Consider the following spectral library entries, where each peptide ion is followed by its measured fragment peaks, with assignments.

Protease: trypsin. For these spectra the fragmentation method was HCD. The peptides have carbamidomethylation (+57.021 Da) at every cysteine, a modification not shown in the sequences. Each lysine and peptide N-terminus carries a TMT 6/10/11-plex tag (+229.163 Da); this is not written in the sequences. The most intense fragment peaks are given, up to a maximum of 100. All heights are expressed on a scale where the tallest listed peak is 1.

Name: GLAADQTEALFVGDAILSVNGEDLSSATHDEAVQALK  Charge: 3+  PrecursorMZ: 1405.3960
```text
[110.071:0.098] [imm. H]
[120.080:0.266] [imm. F]
[120.730:0.050]
[133.294:0.039]
[136.075:0.059]
[157.132:0.048]
[175.107:0.044]
[201.122:0.053] [int LS]
[219.148:0.052] [int FV-CO]
[230.169:0.354] [intact tag]
[244.091:0.104] [int DQ]
[247.143:0.047] [int FV]
[253.092:0.057] [int HD]
[272.123:0.044] [int VGD]
[286.138:0.083]
[287.190:0.049] [b1]
[302.133:0.076] [int TEA]
[343.159:0.059] [int VGDA]
[357.175:0.065] [int GDAI]
[372.153:0.043]
[372.279:0.096] [a2]
[376.273:0.552] [y1]
[400.273:0.160] [b2]
[416.138:0.046] [int NGED]
[419.190:0.088] [int FVGD]
[434.738:0.264]
[443.742:0.102]
[471.310:0.230] [b3]
[489.357:0.216] [y2]
[490.226:0.039]
[499.258:0.531]
[505.314:0.046]
[508.263:0.304]
[534.776:0.168]
[542.347:0.163] [b4]
[543.280:0.061]
[543.781:0.919]
[554.216:0.039]
[560.393:0.302] [y3]
[562.229:0.044]
[600.323:0.517]
[603.310:0.051]
[620.344:0.099] [y9²⁺]
[657.372:0.692] [b5]
[671.424:0.089] [y4-NH3]
[673.856:0.215]
[688.450:0.423] [y4]
[723.392:0.087]
[757.433:0.042] [a6]
[765.412:0.051]
[785.429:0.327] [b6]
[787.518:0.207] [y5]
[792.379:0.071]
[793.418:0.048] [y13²⁺]
[836.449:0.048]
[842.449:0.039]
[849.959:0.066] [y14²⁺]
[858.483:0.046] [a7]
[858.554:0.251] [y6]
[868.469:0.072] [b7-H2O]
[886.475:0.243] [b7]
[898.383:0.040]
[907.476:0.038] [y15²⁺]
[949.533:0.062]
[966.524:0.050]
[969.586:0.042] [y7-H2O]
[987.521:0.059] [a8]
[987.597:0.308] [y7]
[997.509:0.056] [b8-H2O]
[1000.504:0.076] [y17²⁺]
[1015.518:0.546] [b8]
[1037.560:0.051]
[1058.562:0.079] [a9]
[1064.558:0.090]
[1085.549:0.071]
[1086.555:1.000] [b9]
[1102.623:0.395] [y8]
[1150.578:0.066] [y20²⁺]
[1171.643:0.072] [a10]
[1198.634:0.062]
[1199.523:0.038]
[1199.638:0.849] [b10]
[1239.681:0.292] [y9]
[1318.709:0.096] [a11]
[1340.740:0.176] [y10]
[1346.706:0.402] [b11]
[1387.625:0.048]
[1388.608:0.118]
[1411.769:0.068] [y11]
[1417.774:0.040] [a12]
[1445.776:0.216] [b12]
[1498.800:0.117] [y12]
[1502.794:0.055] [b13]
[1585.832:0.160] [y13]
[1617.821:0.224] [b14]
[1688.859:0.119] [b15]
[1698.912:0.063] [y14]
[1801.947:0.050] [b16]
[2000.005:0.052] [y17]
[2114.046:0.039] [y18]
```
Probability correct: 99%

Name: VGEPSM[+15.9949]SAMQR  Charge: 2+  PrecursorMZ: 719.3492
```text
[112.086:0.015] [imm. R-NH3]
[116.070:0.016]
[158.091:0.024] [y1-NH3]
[173.148:0.022]
[175.118:0.137] [y1]
[175.155:0.016]
[176.158:0.020]
[186.151:0.014]
[188.158:0.026]
[230.169:0.371] [intact tag]
[250.117:0.011]
[260.105:0.017]
[268.139:0.021]
[269.123:0.021]
[273.211:0.030]
[286.149:0.044] [y2-NH3]
[301.205:0.074]
[301.242:0.155] [a1]
[303.175:0.016] [y2]
[329.236:0.090] [b1]
[345.195:0.012]
[359.210:0.019]
[376.273:0.035]
[382.708:0.018]
[386.258:0.061] [b2]
[386.292:0.015]
[387.297:0.020]
[400.162:0.020]
[414.289:0.042]
[415.292:0.061]
[417.188:0.020] [y3-NH3]
[426.224:0.022]
[428.222:0.013]
[429.300:0.034]
[434.215:0.013] [y3]
[435.229:0.015]
[458.223:0.014]
[487.304:0.111] [a3]
[505.252:0.054] [y4]
[513.344:0.022]
[515.299:0.234] [b3]
[515.353:0.021]
[542.345:0.030]
[543.349:0.109]
[574.299:0.014]
[575.256:0.012] [y5-NH3]
[586.391:0.015]
[592.283:0.047] [y5]
[600.251:0.055]
[612.350:0.014] [b4]
[614.386:0.044]
[629.377:0.023]
[632.396:0.015]
[643.334:0.024]
[647.288:0.012]
[649.304:0.095]
[655.429:0.020]
[665.338:0.065]
[671.388:0.057] [a5]
[672.346:0.015]
[675.320:0.018] [y6-CH4SO]
[678.346:0.041]
[681.371:0.026] [b5-H2O]
[687.349:1.000] [precursor-CH4SO²⁺]
[699.382:0.057] [b5]
[701.423:0.021]
[702.401:0.021]
[711.838:0.047]
[744.303:0.032]
[754.423:0.012]
[762.352:0.015] [y7-CH4SO]
[765.407:0.021]
[782.418:0.037] [b6-CH4SO]
[815.439:0.017]
[831.371:0.013]
[841.391:0.017]
[841.456:0.015]
[842.376:0.034]
[851.438:0.026]
[859.402:0.316] [y8-CH4SO]
[869.449:0.057] [b7-CH4SO]
[912.491:0.035]
[922.476:0.013]
[923.400:0.021] [y8]
[940.486:0.093] [b8-CH4SO]
[988.445:0.025] [y9-CH4SO]
[1004.483:0.015] [b8]
[1028.438:0.011]
[1043.532:0.015]
[1045.465:0.219] [y10-CH4SO]
[1071.526:0.047] [b9-CH4SO]
[1109.463:0.015] [y10]
[1144.533:0.081]
[1198.548:0.034]
[1199.552:0.035]
[1201.554:0.027]
[1215.569:0.077]
[1216.568:0.245]
[1218.579:0.175]
[1280.645:0.011]
```
Probability correct: 99%

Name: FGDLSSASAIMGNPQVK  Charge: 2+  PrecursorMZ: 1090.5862
```text
[115.086:0.056]
[118.394:0.022]
[121.233:0.026]
[173.148:0.059]
[175.155:0.035]
[176.158:0.057]
[186.152:0.031]
[188.158:0.065]
[198.122:0.029] [int PQ-CO]
[226.117:0.177] [int PQ]
[229.165:0.029]
[230.169:0.992] [intact tag]
[297.190:0.018]
[303.110:0.029] [int MGN]
[306.107:0.031]
[325.185:0.058] [int PQV]
[340.159:0.025] [int NPQ]
[349.242:0.104] [a1]
[359.246:0.023] [y1-NH3]
[376.274:0.547] [y1]
[377.237:0.170] [b1]
[386.257:0.020]
[434.258:0.073] [b2]
[445.232:0.029]
[451.284:0.046]
[452.267:0.022]
[471.290:0.023]
[475.341:0.309] [y2]
[477.299:0.072]
[485.326:0.022]
[488.747:0.073]
[524.265:0.050]
[542.326:0.024]
[543.324:0.058]
[548.280:0.018]
[549.283:1.000] [b3]
[586.373:0.029] [y3-NH3]
[603.398:0.051] [y3]
[634.371:0.032] [a4]
[662.367:0.219] [b4]
[665.413:0.044]
[682.440:0.047] [y4-H2O]
[683.429:0.027] [y4-NH3]
[699.448:0.021]
[700.450:0.985] [y4]
[721.404:0.063] [a5]
[731.390:0.035] [b5-H2O]
[749.398:0.240] [b5]
[797.466:0.032] [y5-NH3]
[808.434:0.074] [a6]
[814.493:0.087] [y5]
[818.417:0.076] [b6-H2O]
[836.428:0.186] [b6]
[845.406:0.019]
[871.513:0.200] [y6]
[879.471:0.089] [a7]
[889.455:0.046] [b7-H2O]
[907.465:0.194] [b7]
[966.501:0.054] [a8]
[976.487:0.118] [b8-H2O]
[994.497:0.281] [b8]
[1002.553:0.190] [y7]
[1019.531:0.020]
[1037.539:0.104] [a9]
[1047.522:0.138] [b9-H2O]
[1065.534:0.442] [b9]
[1082.079:0.050] [precursor-NH3²⁺]
[1115.635:0.059] [y8]
[1150.623:0.052] [a10]
[1178.617:0.247] [b10]
[1179.620:0.273] [b10+i]
[1186.682:0.034] [y9]
[1187.678:0.048] [y9+i]
[1273.708:0.046] [y10]
[1274.711:0.056] [y10+i]
[1309.657:0.094] [b11]
[1310.661:0.134] [b11+i]
[1345.743:0.028]
[1366.677:0.061] [b12]
[1367.680:0.100] [b12+i]
[1384.707:0.023]
[1432.777:0.035]
[1435.703:0.030]
[1436.703:0.040]
[1452.723:0.036] [a13]
[1453.730:0.041] [a13+i]
[1463.709:0.031]
[1480.720:0.158] [b13]
[1481.722:0.270] [b13+i]
[1518.800:0.021] [y13]
[1519.805:0.050]
[1631.882:0.024] [y14]
[1632.892:0.040] [y14+i]
[1678.831:0.019]
[1706.829:0.042]
[1804.934:0.020]
[1805.907:0.018]
[2023.047:0.028]
[2024.035:0.081]
[2026.047:0.040]
```
Probability correct: 99%

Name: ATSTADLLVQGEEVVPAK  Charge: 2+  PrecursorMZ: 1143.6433
```text
[111.396:0.017]
[111.508:0.010]
[173.148:0.015]
[175.155:0.012]
[176.158:0.017]
[186.086:0.018] [int QG]
[186.151:0.013]
[187.070:0.027] [int AD]
[188.158:0.025]
[228.133:0.032] [int VQ]
[229.117:0.014] [int DL]
[230.169:0.316] [intact tag]
[241.080:0.013] [int EE-H2O]
[259.091:0.010] [int EE]
[273.211:0.051] [a1]
[298.101:0.021] [int GEE-H2O]
[301.205:0.121] [b1]
[315.128:0.030] [int QGE]
[316.112:0.031] [int GEE]
[342.200:0.014] [int DLL]
[358.227:0.019]
[374.258:0.028] [a2]
[376.273:0.254] [y1]
[387.235:0.022]
[389.247:0.012]
[390.244:0.010]
[402.252:0.092] [b2]
[413.236:0.010] [int ADLL]
[414.196:0.010] [int VQGE]
[415.179:0.021] [int GEEV]
[426.159:0.018]
[427.142:0.019]
[444.169:0.035] [int QGEE]
[445.241:0.043]
[447.310:0.048] [y2]
[457.294:0.010]
[461.289:0.027] [a3]
[471.273:0.017] [b3-H2O]
[489.284:0.086] [b3]
[501.783:0.033]
[515.243:0.017]
[525.227:0.014]
[526.207:0.017]
[526.351:0.017] [y3-H2O]
[543.237:0.030]
[543.358:0.019]
[544.361:1.000] [y3]
[546.305:0.015]
[562.335:0.047] [a4]
[572.319:0.029] [b4-H2O]
[590.330:0.115] [b4]
[633.371:0.033] [a5]
[642.304:0.017]
[643.356:0.016] [b5-H2O]
[643.429:0.180] [y4]
[644.362:0.016]
[661.366:0.093] [b5]
[678.393:0.011]
[704.408:0.026]
[732.366:0.015]
[742.496:0.037] [y5]
[755.387:0.010]
[758.381:0.021] [b6-H2O]
[775.390:0.016]
[776.392:0.768] [b6]
[861.480:0.036] [a7]
[871.464:0.015] [b7-H2O]
[871.537:0.033] [y6]
[888.486:0.013]
[889.475:0.435] [b7]
[974.563:0.035] [a8]
[984.548:0.020] [b8-H2O]
[1000.582:0.012] [y7]
[1001.575:0.013]
[1002.558:0.406] [b8]
[1057.599:0.051] [y8]
[1073.634:0.016] [a9]
[1101.626:0.208] [b9]
[1118.655:0.014]
[1135.144:0.014]
[1167.649:0.011] [y9-H2O]
[1168.638:0.028] [y9-NH3]
[1185.659:0.033] [y9]
[1201.688:0.015] [a10]
[1229.684:0.061] [b10]
[1284.726:0.025] [y10]
[1285.729:0.027] [y10+i]
[1286.708:0.018] [b11]
[1397.811:0.012] [y11]
[1398.831:0.012]
[1415.749:0.037] [b12]
[1511.893:0.016]
[1517.789:0.014]
[1544.790:0.056] [b13]
[1545.790:0.076] [b13+i]
[1616.866:0.013]
[1643.858:0.038] [b14]
[1644.859:0.044] [b14+i]
[1742.922:0.011] [b15]
[1743.929:0.034]
```
Probability correct: 99%

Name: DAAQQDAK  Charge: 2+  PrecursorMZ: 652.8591
```text
[110.070:0.040]
[117.739:0.023]
[156.122:0.045]
[158.135:0.030]
[161.939:0.025]
[173.148:0.071]
[175.155:0.058]
[176.159:0.083]
[184.070:0.028]
[186.152:0.058]
[188.158:0.079]
[212.066:0.045]
[229.092:0.096]
[230.169:0.952] [intact tag]
[232.468:0.022]
[233.060:0.025]
[247.196:0.043]
[248.180:0.071]
[258.456:0.023]
[267.107:0.034]
[267.729:0.024]
[273.211:0.191]
[273.542:0.032]
[277.942:0.029]
[292.195:0.041]
[331.252:0.029]
[342.175:0.031]
[345.195:0.608] [b1]
[376.274:0.418] [y1]
[388.236:0.221] [a2]
[416.231:0.568] [b2]
[419.239:0.023]
[447.310:1.000] [y2]
[459.274:0.149] [a3]
[487.268:0.531] [b3]
[502.603:0.028]
[504.294:0.127]
[537.420:0.025]
[544.324:0.036] [y3-H2O]
[550.334:0.036]
[562.335:0.262] [y3]
[587.332:0.180] [a4]
[603.979:0.026]
[615.325:0.456] [b4]
[629.859:0.044]
[632.352:0.078]
[643.855:0.045] [precursor-H2O²⁺]
[644.347:0.207] [precursor-NH3²⁺]
[665.368:0.027]
[672.383:0.036] [y4-H2O]
[673.369:0.068] [y4-NH3]
[690.394:0.287] [y4]
[715.391:0.083] [a5]
[743.383:0.243] [b5]
[760.405:0.032]
[779.406:0.036]
[786.427:0.051]
[800.442:0.043] [y5-H2O]
[801.425:0.080] [y5-NH3]
[804.402:0.038]
[818.449:0.186] [y5]
[840.398:0.037] [b6-H2O]
[841.383:0.064] [b6-NH3]
[858.409:0.813] [b6]
[866.434:0.037]
[866.835:0.031]
[889.487:0.205] [y6]
[929.447:0.137] [b7]
[930.435:0.041]
[943.501:0.043] [y7-NH3]
[947.457:0.103]
[960.523:0.313] [y7]
[963.489:0.078]
[1058.528:0.056]
[1075.549:0.159]
[1117.563:0.036]
[1129.570:0.094]
[1130.567:0.123]
[1132.573:0.141]
[1143.436:0.031]
[1146.587:0.183]
[1147.587:0.765]
[1149.598:0.608]
```
Probability correct: 99%

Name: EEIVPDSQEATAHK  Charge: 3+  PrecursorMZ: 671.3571
```text
[110.070:0.133] [imm. H]
[158.092:0.010]
[175.118:0.019]
[176.159:0.010]
[213.086:0.028]
[216.097:0.010]
[230.169:0.159] [intact tag]
[253.092:0.011]
[255.132:0.043]
[257.169:0.036] [y2²⁺]
[267.108:0.012]
[299.133:0.012]
[315.257:0.067]
[317.144:0.012]
[343.252:0.171]
[359.211:0.016] [b1]
[368.216:0.015]
[369.219:0.020]
[376.273:0.081] [y1]
[392.211:0.011]
[406.207:0.021]
[416.259:0.035]
[417.262:0.055]
[435.253:0.018]
[443.315:0.034]
[446.241:0.019]
[470.730:0.012]
[471.309:0.423]
[488.251:0.050] [b2]
[489.357:0.019]
[513.331:0.053] [y2]
[514.353:0.022]
[527.750:0.012]
[528.330:0.042]
[530.346:0.322]
[540.330:0.224]
[557.357:0.013]
[558.340:1.000]
[573.340:0.016] [a3]
[584.367:0.025] [y3]
[601.335:0.081] [b3]
[603.398:0.040]
[610.242:0.017]
[613.419:0.011]
[625.418:0.058]
[641.413:0.011]
[643.429:0.306]
[653.413:0.064]
[674.349:0.022]
[685.414:0.024] [y4]
[700.402:0.136] [b4]
[732.440:0.049]
[739.284:0.011]
[756.451:0.018] [y5]
[869.495:0.013]
[912.478:0.027] [b6]
[999.511:0.012] [b7]
```
Probability correct: 99%